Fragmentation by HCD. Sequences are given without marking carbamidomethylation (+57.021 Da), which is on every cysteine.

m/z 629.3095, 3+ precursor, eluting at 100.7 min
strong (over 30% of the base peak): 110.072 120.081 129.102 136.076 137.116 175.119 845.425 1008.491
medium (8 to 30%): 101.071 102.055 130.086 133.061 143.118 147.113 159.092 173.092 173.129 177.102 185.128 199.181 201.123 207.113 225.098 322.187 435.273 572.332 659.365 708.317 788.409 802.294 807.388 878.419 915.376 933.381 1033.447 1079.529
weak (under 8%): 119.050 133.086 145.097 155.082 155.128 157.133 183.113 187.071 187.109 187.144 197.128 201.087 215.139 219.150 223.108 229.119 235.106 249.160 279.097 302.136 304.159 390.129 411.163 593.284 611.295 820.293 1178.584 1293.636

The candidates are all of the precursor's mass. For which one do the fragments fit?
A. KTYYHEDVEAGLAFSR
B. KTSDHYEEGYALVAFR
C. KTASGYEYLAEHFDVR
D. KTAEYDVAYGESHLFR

D, which is KTAEYDVAYGESHLFR. b and y ions with a match: 1 for A, 3 for B, 1 for C and 15 for D.

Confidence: near certain
What each peak is:
* 102.055 = immonium E
* 110.072 = immonium H
* 120.081 = immonium F
* 136.076 = immonium Y
* 145.097 = TA-CO internal
* 155.082 = TA-H2O internal
* 173.092 = TA internal
* 175.119 = y1
* 187.071 = GE internal
* 201.087 = AE internal
* 207.113 = AY-CO internal
* 225.098 = SH internal
* 235.106 = AY internal
* 279.097 = YD internal
* 302.136 = TAE internal
* 322.187 = y2
* 411.163 = GESH internal
* 435.273 = y3
* 572.332 = y4
* 593.284 = b5
* 659.365 = y5
* 708.317 = b6
* 788.409 = y6
* 807.388 = b7
* 845.425 = y7
* 878.419 = b8
* 1008.491 = y8
* 1079.529 = y9
* 1178.584 = y10
* 1293.636 = y11